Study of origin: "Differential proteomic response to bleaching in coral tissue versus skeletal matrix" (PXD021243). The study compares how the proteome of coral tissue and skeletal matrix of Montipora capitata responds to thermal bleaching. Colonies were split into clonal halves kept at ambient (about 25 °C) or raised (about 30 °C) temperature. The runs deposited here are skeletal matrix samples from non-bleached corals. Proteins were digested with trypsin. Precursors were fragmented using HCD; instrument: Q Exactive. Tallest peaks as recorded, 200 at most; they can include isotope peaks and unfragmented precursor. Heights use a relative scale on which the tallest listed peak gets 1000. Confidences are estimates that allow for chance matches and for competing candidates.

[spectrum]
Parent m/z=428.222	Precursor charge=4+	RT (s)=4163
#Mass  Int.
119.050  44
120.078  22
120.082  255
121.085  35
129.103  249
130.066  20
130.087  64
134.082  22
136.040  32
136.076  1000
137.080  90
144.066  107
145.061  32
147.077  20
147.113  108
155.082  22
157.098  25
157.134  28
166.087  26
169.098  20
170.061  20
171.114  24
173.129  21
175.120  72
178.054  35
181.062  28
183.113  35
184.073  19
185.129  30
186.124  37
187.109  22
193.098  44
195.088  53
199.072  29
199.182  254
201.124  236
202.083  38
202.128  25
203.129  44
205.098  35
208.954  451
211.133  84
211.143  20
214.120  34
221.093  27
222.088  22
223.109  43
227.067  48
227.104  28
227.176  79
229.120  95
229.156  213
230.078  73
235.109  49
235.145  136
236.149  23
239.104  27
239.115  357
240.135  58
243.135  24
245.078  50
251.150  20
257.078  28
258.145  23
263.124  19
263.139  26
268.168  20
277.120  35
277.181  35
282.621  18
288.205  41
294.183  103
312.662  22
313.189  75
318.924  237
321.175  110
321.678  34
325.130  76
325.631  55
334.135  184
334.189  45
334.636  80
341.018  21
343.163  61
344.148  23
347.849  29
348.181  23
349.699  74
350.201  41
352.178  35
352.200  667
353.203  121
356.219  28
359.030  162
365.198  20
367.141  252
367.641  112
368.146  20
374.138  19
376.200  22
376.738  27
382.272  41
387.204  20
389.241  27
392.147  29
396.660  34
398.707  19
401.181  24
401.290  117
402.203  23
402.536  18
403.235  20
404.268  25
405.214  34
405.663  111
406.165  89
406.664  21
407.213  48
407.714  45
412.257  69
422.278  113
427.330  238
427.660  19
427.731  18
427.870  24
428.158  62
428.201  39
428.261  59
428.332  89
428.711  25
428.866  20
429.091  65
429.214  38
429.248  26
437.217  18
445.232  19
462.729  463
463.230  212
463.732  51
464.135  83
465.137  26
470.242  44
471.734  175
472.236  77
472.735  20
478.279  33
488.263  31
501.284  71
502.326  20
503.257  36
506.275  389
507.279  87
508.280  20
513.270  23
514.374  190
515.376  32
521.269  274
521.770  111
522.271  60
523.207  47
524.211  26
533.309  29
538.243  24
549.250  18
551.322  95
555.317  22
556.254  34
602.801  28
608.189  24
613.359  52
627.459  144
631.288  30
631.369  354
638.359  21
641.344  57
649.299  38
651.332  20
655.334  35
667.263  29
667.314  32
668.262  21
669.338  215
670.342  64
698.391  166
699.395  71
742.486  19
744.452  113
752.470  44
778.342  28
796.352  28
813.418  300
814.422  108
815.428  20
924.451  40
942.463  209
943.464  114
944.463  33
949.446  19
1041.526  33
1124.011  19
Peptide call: THLPGYVEDFEKFK
Probability: 99%
Could also be: none found
Mods: none
Formula: C81H116N18O23
Share of listed intensity explained: 54%
Bonds covered: 11 of 13
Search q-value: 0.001
Residues the ladder does not order: T1-H2, P4-G5
Peak assignments: y1 (147.113), y2 (294.183), y3 (422.278), y4 (551.322), y5 (698.391), y5^2+ (349.699), y6 (813.418), y6^2+ (407.213), y7 (942.463), y7^2+ (471.734), y8 (1041.526), y8^2+ (521.269), y8^3+ (347.849), y9^2+ (602.801), y9^3+ (402.203), b2 (239.115), b3 (352.200), b5 (506.275), b6 (669.338), y1-18 (129.103), y1-17 (130.087), y3-18 (404.268), y3-17^2+ (203.129), y4-18 (533.309), y7-18 (924.451), y7-18^2+ (462.729), b3-18 (334.189), b5-18 (488.263), b6-18 (651.332), a5 (478.279), a6 (641.344), internal PG (155.082), internal GY-28 (193.098), internal VE-28 (201.124), internal LP (211.143), internal GY (221.093), internal ED-18 (227.067), internal VE (229.120), internal YV-28 (235.145), internal EK-18 (240.135), internal ED (245.078), internal HL (251.150), internal EK (258.145), internal YV (263.139), internal LPG (268.168), internal FE (277.120), internal VED (344.148), internal EDF-18 (374.138), internal FEK-18 (387.204), internal EDF (392.147), internal FEK (405.214), immonium F (120.082), immonium Y (136.076), immonium F isotope (121.085), immonium Y isotope (137.080), internal VE-28 isotope (202.128), internal YV-28 isotope (236.149), y8^3+ isotope (348.181), y5^2+ isotope (350.201), b3 isotope (353.203), y9^3+ isotope (402.536), y6^2+ isotope (407.714), y7-18^2+ isotope (463.230), y7-18^2+ 2nd isotope (463.732), y7^2+ isotope (472.236), y7^2+ 2nd isotope (472.735), b5 isotope (507.279), b5 2nd isotope (508.280), y8^2+ isotope (521.770), y8^2+ 2nd isotope (522.271), b6 isotope (670.342), y5 isotope (699.395), y6 isotope (814.422), y6 2nd isotope (815.428), y7 isotope (943.464), y7 2nd isotope (944.463)